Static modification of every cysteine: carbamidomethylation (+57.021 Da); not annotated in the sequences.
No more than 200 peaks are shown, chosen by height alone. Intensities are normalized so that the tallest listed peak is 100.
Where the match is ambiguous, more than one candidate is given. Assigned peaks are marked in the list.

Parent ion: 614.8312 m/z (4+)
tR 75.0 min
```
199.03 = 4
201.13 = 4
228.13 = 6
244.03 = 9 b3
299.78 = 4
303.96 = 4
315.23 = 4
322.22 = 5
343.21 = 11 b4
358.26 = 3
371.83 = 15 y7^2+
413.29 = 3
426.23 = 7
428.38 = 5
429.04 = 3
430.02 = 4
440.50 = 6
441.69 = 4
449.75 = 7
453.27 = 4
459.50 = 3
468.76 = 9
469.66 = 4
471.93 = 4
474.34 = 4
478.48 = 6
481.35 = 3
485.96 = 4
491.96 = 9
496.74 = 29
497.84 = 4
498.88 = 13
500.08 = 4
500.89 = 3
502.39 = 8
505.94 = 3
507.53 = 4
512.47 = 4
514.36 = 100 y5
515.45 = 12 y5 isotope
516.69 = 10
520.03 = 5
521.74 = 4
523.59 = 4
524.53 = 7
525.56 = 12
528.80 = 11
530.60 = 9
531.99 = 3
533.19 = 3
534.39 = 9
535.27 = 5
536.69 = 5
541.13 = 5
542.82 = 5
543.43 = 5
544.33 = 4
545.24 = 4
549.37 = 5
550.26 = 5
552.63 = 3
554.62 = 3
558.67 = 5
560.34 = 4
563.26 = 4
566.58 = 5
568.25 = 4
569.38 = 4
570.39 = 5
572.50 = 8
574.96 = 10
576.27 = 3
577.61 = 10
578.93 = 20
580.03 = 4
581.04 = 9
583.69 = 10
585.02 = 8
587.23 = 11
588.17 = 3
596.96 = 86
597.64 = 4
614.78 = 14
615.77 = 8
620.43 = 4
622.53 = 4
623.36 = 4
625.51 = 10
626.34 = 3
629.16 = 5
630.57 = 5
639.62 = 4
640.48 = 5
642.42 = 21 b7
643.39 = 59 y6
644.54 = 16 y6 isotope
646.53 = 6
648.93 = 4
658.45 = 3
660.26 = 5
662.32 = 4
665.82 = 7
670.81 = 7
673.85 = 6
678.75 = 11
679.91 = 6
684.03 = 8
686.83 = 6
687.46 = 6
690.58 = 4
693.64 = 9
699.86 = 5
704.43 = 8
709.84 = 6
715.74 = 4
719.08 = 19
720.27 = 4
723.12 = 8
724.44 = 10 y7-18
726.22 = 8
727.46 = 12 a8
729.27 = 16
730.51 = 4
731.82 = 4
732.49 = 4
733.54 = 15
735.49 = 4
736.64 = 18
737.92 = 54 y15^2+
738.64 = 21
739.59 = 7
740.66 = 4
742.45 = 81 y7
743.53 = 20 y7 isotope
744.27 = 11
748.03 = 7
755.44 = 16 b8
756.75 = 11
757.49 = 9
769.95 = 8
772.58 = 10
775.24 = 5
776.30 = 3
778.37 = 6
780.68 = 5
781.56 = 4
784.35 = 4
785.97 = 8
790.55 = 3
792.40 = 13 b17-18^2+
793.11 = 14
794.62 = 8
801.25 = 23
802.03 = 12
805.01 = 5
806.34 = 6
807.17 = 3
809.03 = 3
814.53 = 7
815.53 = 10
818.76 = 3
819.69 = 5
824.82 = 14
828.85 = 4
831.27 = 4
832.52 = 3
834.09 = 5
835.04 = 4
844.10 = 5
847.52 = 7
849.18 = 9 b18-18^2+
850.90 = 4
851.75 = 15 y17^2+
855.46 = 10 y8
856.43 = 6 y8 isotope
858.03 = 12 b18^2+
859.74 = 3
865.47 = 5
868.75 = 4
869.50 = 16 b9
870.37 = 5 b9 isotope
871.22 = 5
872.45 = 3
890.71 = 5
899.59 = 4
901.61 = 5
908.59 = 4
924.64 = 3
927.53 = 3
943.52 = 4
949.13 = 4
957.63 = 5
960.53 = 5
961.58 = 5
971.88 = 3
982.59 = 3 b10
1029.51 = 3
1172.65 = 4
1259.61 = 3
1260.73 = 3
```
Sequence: DGAVSLVINLGSGAFEAIVEPVNGK [very strong]
Calculated mass: 2455.2959 Da | Precursor mass error: -0.1 ppm | Intensity explained: 31% | Backbone bonds with an ion: 10 of 24 | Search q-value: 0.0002 | Order taken from the database: D1-A3, S5-V7, G11-A17, P21-K25

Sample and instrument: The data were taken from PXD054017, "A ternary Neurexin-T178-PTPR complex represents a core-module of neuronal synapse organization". Organisms in this study: Mus musculus and Rattus norvegicus. Proteins were subjected to digestion with trypsin. MS2 resolution: low (0.5 m/z tolerance).